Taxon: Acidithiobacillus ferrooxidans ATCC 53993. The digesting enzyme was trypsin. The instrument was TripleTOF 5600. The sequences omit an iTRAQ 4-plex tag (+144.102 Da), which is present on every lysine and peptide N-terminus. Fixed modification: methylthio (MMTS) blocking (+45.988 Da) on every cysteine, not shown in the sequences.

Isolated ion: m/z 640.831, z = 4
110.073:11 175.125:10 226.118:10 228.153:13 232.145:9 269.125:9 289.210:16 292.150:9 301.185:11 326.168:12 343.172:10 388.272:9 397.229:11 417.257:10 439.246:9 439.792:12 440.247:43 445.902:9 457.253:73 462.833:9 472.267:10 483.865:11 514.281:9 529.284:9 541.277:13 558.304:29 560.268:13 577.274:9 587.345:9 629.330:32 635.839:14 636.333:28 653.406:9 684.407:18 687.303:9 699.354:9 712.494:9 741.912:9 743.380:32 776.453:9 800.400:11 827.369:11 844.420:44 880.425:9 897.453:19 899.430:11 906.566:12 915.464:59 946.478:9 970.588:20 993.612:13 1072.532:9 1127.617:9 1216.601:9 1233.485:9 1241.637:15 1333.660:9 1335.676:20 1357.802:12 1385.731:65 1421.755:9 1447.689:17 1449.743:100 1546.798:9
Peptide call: M[Oxidation]VLKGHSYDNPVATNATPQGR
How sure: 0.99
Competing matches: none close
PTMs: oxidation on M1
Chemical formula: C104[13C]6H178N32[15N]2O34S
Calculated mass: 2559.3107 Da
Explained intensity: 52%
Precursor neutral mass: 2559.295 Da
Order not fixed by the main ion series: V2-G5, S7-D9, P18-R21
Matched peaks:
  457.253 y4
  558.304 y5
  629.330 y6
  743.380 y7
  844.420 y8
  915.464 y9
  292.150 b1
  417.257 b5++
  970.588 b6
  1335.676 b9
  445.902 b9+++
  1449.743 b10
  1546.798 b11
  343.172 y3-NH3
  541.277 y5-NH3
  897.453 y9-H2O
  712.494 b4-CH4SO
  993.612 b7-CH4SO
  1421.755 a10
  636.333 p-H2O++++
  226.118 int(PQ)
  110.073 immonium H